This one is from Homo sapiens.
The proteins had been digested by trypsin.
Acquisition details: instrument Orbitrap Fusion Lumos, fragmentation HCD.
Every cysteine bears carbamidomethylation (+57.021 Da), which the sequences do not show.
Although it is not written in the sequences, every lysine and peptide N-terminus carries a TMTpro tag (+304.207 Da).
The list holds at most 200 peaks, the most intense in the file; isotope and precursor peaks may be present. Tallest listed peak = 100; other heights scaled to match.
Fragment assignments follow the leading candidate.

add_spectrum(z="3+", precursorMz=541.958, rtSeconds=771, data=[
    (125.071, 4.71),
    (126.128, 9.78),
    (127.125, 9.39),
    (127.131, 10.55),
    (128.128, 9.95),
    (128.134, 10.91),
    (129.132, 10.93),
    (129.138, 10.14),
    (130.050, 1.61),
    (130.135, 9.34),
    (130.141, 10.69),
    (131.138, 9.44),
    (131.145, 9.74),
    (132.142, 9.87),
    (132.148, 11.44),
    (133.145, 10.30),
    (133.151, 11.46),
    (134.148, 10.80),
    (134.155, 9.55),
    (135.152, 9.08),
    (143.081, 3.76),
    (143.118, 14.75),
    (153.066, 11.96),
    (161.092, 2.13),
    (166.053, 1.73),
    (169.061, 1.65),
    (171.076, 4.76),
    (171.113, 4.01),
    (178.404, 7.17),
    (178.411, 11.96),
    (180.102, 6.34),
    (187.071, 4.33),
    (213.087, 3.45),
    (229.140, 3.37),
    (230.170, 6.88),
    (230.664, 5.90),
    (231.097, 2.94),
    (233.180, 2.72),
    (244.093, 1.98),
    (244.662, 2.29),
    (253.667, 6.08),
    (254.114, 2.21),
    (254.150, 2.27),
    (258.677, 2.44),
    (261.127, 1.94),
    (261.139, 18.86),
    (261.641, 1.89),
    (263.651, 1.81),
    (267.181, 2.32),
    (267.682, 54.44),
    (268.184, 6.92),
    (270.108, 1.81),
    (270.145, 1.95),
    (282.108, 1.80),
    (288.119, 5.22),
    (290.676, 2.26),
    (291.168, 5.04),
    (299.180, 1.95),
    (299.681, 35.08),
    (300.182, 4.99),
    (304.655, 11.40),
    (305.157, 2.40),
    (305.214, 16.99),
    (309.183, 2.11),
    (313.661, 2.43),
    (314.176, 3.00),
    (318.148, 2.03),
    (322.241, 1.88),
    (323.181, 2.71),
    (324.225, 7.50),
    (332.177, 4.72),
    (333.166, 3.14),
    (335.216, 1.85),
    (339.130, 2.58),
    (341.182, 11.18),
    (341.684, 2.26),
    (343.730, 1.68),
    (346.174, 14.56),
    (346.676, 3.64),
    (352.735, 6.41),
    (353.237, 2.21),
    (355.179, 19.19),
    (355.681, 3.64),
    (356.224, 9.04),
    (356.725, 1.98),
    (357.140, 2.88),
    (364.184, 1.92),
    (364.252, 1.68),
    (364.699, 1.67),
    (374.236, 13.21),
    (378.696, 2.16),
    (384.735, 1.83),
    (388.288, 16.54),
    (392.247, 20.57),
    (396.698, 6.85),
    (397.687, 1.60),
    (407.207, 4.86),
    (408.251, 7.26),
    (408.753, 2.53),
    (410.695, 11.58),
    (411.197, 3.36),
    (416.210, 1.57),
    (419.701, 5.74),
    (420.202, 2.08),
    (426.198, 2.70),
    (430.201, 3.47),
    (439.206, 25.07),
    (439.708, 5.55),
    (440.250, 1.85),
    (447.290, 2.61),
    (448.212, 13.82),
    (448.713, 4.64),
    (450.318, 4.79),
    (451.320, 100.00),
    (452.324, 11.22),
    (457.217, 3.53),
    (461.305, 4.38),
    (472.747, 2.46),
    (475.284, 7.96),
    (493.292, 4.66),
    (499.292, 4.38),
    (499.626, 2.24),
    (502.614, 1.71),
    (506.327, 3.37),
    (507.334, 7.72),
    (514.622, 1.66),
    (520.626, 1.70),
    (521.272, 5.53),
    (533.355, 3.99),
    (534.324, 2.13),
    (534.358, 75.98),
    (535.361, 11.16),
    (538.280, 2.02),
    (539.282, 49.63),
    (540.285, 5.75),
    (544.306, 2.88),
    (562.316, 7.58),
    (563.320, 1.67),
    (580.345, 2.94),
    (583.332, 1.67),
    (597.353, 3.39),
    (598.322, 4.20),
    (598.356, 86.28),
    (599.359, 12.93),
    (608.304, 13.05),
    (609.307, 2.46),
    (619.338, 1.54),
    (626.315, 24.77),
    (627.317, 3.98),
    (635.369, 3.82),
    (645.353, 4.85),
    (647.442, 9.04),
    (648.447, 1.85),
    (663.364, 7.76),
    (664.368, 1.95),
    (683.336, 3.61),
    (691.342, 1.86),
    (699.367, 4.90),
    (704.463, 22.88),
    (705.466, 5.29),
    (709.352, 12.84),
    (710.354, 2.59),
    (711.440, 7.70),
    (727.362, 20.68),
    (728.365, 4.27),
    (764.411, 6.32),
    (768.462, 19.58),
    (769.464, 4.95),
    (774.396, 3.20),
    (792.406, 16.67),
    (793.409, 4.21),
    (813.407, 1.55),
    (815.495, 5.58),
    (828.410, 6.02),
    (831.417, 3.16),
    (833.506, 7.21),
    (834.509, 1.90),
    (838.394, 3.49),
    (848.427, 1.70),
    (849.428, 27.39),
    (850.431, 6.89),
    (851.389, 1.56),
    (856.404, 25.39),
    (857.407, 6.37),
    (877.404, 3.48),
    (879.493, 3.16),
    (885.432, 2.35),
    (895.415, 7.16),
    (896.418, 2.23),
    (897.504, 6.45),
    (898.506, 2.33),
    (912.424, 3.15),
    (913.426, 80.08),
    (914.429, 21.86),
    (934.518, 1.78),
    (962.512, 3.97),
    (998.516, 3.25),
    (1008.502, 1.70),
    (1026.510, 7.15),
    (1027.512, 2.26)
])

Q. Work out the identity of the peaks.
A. y1 at 451.320; y2 at 598.356; y2²⁺ at 299.681; y3 at 711.440; y3²⁺ at 356.224; y4 at 768.462; y4²⁺ at 384.735; y5 at 897.504; b1 at 392.247; b2 at 539.282; b3 at 626.315; b4 at 727.362; b5 at 856.404; b6 at 913.426; b7 at 1026.510; y2-CH4SO at 534.358; y2-H2O at 580.345; y2-CH4SO²⁺ at 267.682; y2-NH3²⁺ at 291.168; y3-CH4SO at 647.442; y3-CH4SO²⁺ at 324.225; y4-CH4SO at 704.463; y4-CH4SO²⁺ at 352.735; y5-CH4SO at 833.506; y5-H2O at 879.493; y5-H2O²⁺ at 440.250; b2-CH4SO at 475.284; b2-H2O at 521.272; b3-CH4SO at 562.316; b3-H2O at 608.304; b4-CH4SO at 663.364; b4-H2O at 709.352; b5-CH4SO at 792.406; b5-H2O at 838.394; b6-CH4SO at 849.428; b6-H2O at 895.415; b7-CH4SO at 962.512; b7-H2O at 1008.502; a1 at 364.252; a3 at 598.322; a4 at 699.367; a5 at 828.410; a6 at 885.432; a7 at 998.516; prec-CH4SO³⁺ at 520.626; int. GL-CO at 143.118; int. EG-H2O at 169.061; int. GL at 171.113; int. EG at 187.071; int. TE-H2O at 213.087; int. TE at 231.097; int. LM[+15.9949] at 261.127; int. TEG-H2O at 270.108; int. TEG at 288.119; int. GLM[+15.9949] at 318.148; cleaved tag at 305.214; tag reporter at 126.128; tag reporter at 127.125; tag reporter at 127.131; tag reporter at 128.128; tag reporter at 128.134; tag reporter at 129.132; tag reporter at 129.138; tag reporter at 130.135; tag reporter at 130.141; tag reporter at 131.138; tag reporter at 131.145; tag reporter at 132.142; tag reporter at 132.148; tag reporter at 133.145; tag reporter at 133.151; tag reporter at 134.148; tag reporter at 134.155; tag reporter at 135.152; y2-CH4SO²⁺ isotope at 268.184; y2²⁺ isotope at 300.182; y4-CH4SO²⁺ isotope at 353.237; y3²⁺ isotope at 356.725; y1 isotope at 452.324; y2-CH4SO isotope at 535.361; b2 isotope at 540.285; b3-CH4SO isotope at 563.320; y2 isotope at 599.359; b3-H2O isotope at 609.307; b3 isotope at 627.317; y3-CH4SO isotope at 648.447; b4-CH4SO isotope at 664.368; y4-CH4SO isotope at 705.466; b4-H2O isotope at 710.354; b4 isotope at 728.365; y4 isotope at 769.464; b5-CH4SO isotope at 793.409; y5-CH4SO isotope at 834.509; b6-CH4SO isotope at 850.431; b5 isotope at 857.407; b6-H2O isotope at 896.418; y5 isotope at 898.506; b6 isotope at 914.429; b7 isotope at 1027.512

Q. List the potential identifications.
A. SM[+15.9949]STEGLM[+15.9949]K
Match confidence: 99%